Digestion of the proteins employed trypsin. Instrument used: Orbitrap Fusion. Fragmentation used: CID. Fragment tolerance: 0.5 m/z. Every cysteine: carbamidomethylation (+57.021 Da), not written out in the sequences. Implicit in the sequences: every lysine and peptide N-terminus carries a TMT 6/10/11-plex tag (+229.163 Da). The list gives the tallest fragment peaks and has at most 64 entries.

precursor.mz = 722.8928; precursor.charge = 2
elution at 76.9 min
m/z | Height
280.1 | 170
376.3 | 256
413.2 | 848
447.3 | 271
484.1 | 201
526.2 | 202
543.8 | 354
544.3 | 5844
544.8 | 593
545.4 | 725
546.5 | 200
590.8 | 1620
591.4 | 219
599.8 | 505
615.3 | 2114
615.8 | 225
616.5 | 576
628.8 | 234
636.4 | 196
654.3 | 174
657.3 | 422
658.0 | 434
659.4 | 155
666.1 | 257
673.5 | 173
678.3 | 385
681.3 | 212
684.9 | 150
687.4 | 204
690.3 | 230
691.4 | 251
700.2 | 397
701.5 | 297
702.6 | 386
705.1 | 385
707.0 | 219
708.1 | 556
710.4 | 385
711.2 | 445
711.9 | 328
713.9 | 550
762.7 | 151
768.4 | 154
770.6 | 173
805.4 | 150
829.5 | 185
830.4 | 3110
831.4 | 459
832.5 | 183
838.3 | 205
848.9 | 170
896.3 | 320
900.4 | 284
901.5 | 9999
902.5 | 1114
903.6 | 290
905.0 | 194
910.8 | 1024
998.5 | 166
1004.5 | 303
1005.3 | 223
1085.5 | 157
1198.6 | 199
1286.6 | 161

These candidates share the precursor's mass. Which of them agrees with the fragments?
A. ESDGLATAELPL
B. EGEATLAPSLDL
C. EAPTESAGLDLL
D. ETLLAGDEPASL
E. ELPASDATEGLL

EGEATLAPSLDL, choice B. How many b and y ions match? 2 for A, 12 for B, 2 for C, 0 for D and 1 for E.

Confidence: 99%
Labelled peaks: 901.5 -> b7, 544.3 -> y5, 830.4 -> b6, 615.3 -> y6, 902.5 -> b7 isotope, 713.9 -> parent-H2O++, 831.4 -> b6 isotope, 710.4 -> y7-H2O, 900.4 -> y9, 447.3 -> y4, 526.2 -> y5-H2O, 1198.6 -> b10, 1085.5 -> b9